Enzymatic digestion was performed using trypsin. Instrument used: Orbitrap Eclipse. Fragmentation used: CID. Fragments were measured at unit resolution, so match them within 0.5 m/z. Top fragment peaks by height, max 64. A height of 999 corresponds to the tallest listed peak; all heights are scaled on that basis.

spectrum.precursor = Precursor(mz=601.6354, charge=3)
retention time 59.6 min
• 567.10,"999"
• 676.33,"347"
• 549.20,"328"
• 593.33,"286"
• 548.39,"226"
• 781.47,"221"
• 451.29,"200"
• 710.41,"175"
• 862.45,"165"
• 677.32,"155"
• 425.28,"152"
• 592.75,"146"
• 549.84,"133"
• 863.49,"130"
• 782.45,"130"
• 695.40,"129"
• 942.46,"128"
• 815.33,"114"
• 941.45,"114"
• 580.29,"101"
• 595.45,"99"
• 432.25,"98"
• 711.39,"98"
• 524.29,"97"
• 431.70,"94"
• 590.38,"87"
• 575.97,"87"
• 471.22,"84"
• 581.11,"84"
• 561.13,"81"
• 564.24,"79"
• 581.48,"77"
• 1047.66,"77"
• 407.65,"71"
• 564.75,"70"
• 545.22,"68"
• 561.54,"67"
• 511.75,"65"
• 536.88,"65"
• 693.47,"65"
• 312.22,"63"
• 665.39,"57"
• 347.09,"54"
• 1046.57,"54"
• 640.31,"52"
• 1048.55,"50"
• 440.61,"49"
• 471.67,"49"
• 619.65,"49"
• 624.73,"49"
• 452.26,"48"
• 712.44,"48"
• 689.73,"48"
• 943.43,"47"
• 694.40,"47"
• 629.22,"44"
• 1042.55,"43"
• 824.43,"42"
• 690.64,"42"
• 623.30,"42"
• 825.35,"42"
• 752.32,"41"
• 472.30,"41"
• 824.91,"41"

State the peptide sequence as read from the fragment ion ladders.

Precursor: m/z 601.6354; charge: 3+; neutral mass: 1801.884 Da.

y ions read from the C-terminal end; the starting point is water plus a proton (19.018):
y2 312.22: +293.20 = a gap that may be H + R (this step gives no order)
y3 425.28: +113.06 = L/I
y4 524.29: +99.01 = V
y5 595.45: +71.16 = A
y6 710.41: +114.96 = D
y7 781.47: +71.06 = A
y8 941.45: +159.98 = C(+57.02)
Going from the last y ion to the whole peptide (MH+): 861.44 = a gap of unknown composition

b ladder (N-terminus first), start = proton (1.007):
b(n) 548.39: +547.38 = a gap that may be D + Q, or E + N, or G + W, or R + S, after taking off the terminal +304.21 (this step gives no order)
b(n) 676.33: +127.94 = Q
b(n) 862.45: +186.12 = W

Putting the steps together: <gap 547.38>QWC(+57.02)ADAVL<gap 293.20>. This is not a full sequence. L = Leu or Ile.

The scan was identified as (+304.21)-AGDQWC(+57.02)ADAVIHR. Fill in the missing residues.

- (+304.21)-AGD: calculated 547.293, observed 547.38
- HR: calculated 293.160, observed 293.20
Total: 1801.885 Da calculated, 1801.884 Da from the precursor.

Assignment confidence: high, 99%
Fragment assignments:
- b4+, 676.33
- b3+, 548.39
- y7+, 781.47
- y6+, 710.41
- b5+, 862.45
- b4+ isotope, 677.32
- y3+, 425.28
- y7+ isotope, 782.45
- b12++, 815.33
- y8+, 941.45
- y5+, 595.45
- y6+ isotope, 711.39
- y4+, 524.29
- y8++, 471.22
- y9++, 564.24
- b6++, 511.75
- y2+, 312.22
- b9++, 640.31